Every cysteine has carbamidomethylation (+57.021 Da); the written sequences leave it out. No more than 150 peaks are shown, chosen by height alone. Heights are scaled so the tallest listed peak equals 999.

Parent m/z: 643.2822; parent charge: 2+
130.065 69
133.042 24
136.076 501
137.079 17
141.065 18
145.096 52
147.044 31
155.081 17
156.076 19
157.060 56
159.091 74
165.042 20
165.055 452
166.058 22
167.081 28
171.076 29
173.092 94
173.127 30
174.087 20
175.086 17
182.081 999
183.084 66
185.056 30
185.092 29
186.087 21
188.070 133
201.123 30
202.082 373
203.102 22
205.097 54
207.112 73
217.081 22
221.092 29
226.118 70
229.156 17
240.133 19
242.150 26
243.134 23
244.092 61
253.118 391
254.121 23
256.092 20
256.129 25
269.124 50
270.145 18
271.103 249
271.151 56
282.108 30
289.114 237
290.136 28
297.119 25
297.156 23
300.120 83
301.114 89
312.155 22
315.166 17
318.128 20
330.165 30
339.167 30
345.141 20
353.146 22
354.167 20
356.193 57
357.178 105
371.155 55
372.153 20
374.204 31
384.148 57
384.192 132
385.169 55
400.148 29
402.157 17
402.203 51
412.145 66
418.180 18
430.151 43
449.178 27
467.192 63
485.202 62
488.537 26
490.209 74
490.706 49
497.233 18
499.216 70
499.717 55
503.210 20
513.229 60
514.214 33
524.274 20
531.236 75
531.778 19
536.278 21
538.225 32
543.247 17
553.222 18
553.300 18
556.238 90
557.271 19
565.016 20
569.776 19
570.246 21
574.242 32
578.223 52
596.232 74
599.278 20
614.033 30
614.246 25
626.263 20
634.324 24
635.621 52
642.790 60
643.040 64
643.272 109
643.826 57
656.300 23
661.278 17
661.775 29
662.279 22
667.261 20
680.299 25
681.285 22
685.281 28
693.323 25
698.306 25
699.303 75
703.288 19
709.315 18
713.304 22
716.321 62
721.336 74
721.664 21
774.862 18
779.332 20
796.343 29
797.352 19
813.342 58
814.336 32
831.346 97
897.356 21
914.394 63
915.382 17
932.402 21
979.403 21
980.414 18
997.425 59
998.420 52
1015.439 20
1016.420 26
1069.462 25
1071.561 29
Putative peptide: SNSLEGGADTTAY (very high)
PTMs: none | Elemental formula: C52H80N14O24 | Precursor error: +2.2 ppm | Matched intensity: 53% | Backbone bonds with an ion: 10 of 12 | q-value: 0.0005 | Organism: Mus musculus | Neutral mass: 1284.550 Da | Residues the ladder does not order: S1-N2, G7-A8
Identified fragments:
136.076 Y immonium
137.079 Y immonium+i
145.096 internal TA-CO
155.081 internal TA-H2O
173.092 internal TA
173.127 internal SL-CO
174.087 a2
182.081 y1
183.084 y1+i
185.056 b2-NH3
185.092 internal TT-H2O
186.087 internal GGA
201.123 internal SL
202.082 b2
203.102 internal TT
217.081 internal DT
243.134 internal LE
244.092 internal EGG
253.118 y2
254.121 y2+i
271.103 b3-H2O
289.114 b3
297.156 internal NSL-H2O
300.120 internal DTT-H2O
301.114 internal GGAD
312.155 internal SLE-H2O
315.166 internal NSL
318.128 internal DTT
330.165 internal SLE
345.141 internal GADT
354.167 y3
357.178 internal LEGG
374.204 a4
384.192 b4-H2O
385.169 b4-NH3
402.203 b4
513.229 b5-H2O
514.214 b5-NH3
531.236 b5
570.246 y5
698.306 y7
699.303 b8-NH3
716.321 b8
813.342 b9-H2O
831.346 b9
914.394 b10-H2O
932.402 b10
1015.439 b11-H2O
1016.420 b11-NH3

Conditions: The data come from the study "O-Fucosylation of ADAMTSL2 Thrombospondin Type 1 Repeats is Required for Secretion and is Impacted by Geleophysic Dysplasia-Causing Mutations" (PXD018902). The sample material stems from Mus musculus. The proteins had been digested by chymotrypsin. Which instrument and fragmentation? Q Exactive and HCD.